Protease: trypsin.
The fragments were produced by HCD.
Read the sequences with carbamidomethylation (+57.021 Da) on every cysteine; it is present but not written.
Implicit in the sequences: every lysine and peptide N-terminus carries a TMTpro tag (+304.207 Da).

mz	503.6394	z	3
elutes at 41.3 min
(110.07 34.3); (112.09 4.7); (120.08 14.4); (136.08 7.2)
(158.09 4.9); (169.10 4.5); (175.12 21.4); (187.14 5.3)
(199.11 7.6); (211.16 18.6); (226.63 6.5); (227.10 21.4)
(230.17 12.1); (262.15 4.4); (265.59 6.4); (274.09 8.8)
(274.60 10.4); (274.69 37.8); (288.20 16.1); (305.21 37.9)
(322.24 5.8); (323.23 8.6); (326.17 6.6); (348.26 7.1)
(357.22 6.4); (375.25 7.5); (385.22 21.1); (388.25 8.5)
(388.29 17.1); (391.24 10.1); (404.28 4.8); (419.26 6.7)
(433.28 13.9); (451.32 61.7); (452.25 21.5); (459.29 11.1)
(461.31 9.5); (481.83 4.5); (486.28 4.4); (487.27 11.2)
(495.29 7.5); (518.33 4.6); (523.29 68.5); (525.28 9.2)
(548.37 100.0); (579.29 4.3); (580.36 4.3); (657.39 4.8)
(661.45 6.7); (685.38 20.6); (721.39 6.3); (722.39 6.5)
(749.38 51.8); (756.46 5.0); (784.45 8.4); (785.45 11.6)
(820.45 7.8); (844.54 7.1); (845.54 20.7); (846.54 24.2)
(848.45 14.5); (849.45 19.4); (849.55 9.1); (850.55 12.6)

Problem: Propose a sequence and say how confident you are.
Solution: M[+15.9949]APEVLPK [confident, 99%]

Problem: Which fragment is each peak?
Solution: y2 548.37; b2 523.29; y1 451.32; b4 749.38; whole tag 305.21; y2++ 274.69; b1 452.25; b4-CH4SO 685.38; b5 848.45; b2-CH4SO 459.29; b5-CH4SO 784.45; a5 820.45; a2 495.29; y3 661.45; int PEV 326.17; a4 721.39

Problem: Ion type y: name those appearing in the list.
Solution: y1, y2 and y3.